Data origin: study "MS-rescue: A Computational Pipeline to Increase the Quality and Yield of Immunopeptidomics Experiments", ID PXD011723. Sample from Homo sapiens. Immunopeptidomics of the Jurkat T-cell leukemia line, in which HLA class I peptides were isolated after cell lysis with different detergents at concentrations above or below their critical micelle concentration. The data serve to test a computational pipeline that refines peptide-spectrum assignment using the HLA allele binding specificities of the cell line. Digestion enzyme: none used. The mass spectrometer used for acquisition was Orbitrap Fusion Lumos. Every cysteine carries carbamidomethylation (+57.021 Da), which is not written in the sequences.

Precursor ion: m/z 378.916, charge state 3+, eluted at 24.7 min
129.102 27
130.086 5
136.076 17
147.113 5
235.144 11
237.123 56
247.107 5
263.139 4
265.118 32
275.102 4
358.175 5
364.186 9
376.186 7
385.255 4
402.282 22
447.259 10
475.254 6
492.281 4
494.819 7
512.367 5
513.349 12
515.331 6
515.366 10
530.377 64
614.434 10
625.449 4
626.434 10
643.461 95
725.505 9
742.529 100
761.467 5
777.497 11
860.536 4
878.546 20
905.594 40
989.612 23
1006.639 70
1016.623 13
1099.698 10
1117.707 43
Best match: KTYVIKRVK, probability 0.99
PTMs: none
Chemical formula: C53H95N15O12
Monoisotopic mass: 1133.7285 Da
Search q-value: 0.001
Protein match: Interferon-induced, double-stranded RNA-activated protein kinase (EIF2AK2, P19525)
Organism: Homo sapiens
Observed mass: 1133.726 Da
Matched peaks:
y6	742.529
y5	643.461
y8	1006.639
y4	530.377
internal TY-CO	237.123
y7	905.594
internal TY	265.118
y1-H2O	129.102
y8-NH3	989.612
y3	402.282
imm. Y	136.076
y4-NH3	513.349
internal YV-CO	235.144
y5-NH3	626.434
internal TYV	364.186
y6-NH3	725.505
b3-NH3	376.186
b8++	494.819
b4-NH3	475.254
y1-NH3	130.086
internal TY-H2O	247.107
y1	147.113
y4-H2O	512.367
y3-NH3	385.255
internal YV	263.139
b4	492.281